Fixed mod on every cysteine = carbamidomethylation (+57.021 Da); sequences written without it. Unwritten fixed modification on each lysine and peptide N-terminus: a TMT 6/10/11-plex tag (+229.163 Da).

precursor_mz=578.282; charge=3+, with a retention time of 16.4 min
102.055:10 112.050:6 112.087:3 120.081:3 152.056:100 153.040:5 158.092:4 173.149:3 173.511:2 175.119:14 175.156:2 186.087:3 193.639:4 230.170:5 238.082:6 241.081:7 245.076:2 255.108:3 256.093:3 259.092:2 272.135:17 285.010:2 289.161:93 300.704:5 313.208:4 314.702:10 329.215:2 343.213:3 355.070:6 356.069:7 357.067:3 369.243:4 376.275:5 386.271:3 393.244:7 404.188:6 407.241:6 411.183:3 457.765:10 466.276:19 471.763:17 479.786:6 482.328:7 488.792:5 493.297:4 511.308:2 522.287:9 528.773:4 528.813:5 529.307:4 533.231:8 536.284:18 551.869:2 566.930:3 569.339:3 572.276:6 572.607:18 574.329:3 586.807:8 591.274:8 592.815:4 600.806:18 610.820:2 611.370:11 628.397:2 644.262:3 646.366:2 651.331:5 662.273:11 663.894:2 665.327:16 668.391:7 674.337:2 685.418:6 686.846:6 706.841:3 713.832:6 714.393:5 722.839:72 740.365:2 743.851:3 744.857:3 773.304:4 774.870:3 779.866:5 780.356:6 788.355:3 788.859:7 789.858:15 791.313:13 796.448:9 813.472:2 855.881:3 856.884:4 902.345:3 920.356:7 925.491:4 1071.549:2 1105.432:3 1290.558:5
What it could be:
1) RLEGQEEEEDNR - 99%
PTMs: only the fixed ones
Formula: C66[13C]4H114N21[15N]O29
Calculated monoisotopic mass: 1731.8227 Da
Explained intensity: 56%
Bond coverage: 10 of 11
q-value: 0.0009
Protein match: Chromogranin-A (CHGA, P10645)
Protein positions: 357-368
Organism: Homo sapiens
Residues the ladder does not order: L2-E3
Fragment ions: 175.119 y1 +R | 289.161 y2 +N | 404.188 y3 +D | 533.231 y4 +E | 662.273 y5 +E | 791.313 y6 +E | 920.356 y7 +E | 1105.432 y9 +GQ | 386.271 b1 +R | 193.639 b1(2+) | 628.397 b3 +LE | 314.702 b3(2+) | 685.418 b4 +G | 343.213 b4(2+) | 813.472 b5 +Q | 407.241 b5(2+) | 471.763 b6(2+) +E | 536.284 b7(2+) +E | 600.806 b8(2+) +E | 665.327 b9(2+) +E | 722.839 b10(2+) +D | 779.866 b11(2+) +N | 158.092 y1-NH3 | 272.135 y2-NH3 | 644.262 y5-H2O | 773.304 y6-H2O | 902.345 y7-H2O | 482.328 b2-NH3 | 611.370 b3-NH3 | 668.391 b4-NH3 | 796.448 b5-NH3 | 925.491 b6-NH3 | 713.832 b10-H2O(2+) | 572.276 p-H2O(3+) | 572.607 p-NH3(3+) | 186.087 internal GQ | 241.081 internal EE-H2O | 245.076 internal ED | 259.092 internal EE | 102.055 immonium E | 112.087 immonium R-NH3 | 230.170 intact tag

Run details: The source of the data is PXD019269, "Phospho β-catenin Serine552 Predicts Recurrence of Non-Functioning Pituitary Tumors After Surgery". The sample was prepared from Homo sapiens. The sample: material: pituitary tumour tissue; clinical group: non-functioning pituitary tumour; extract: TiO2 phosphopeptide enrichment; tmt channels: non-invasive/non-recurrent (126), invasive (127, 129), recurrent (130); fraction: bRPLC fraction 3. The peptides come from proteins digested with trypsin. Precursors were fragmented using HCD; instrument: LTQ Orbitrap.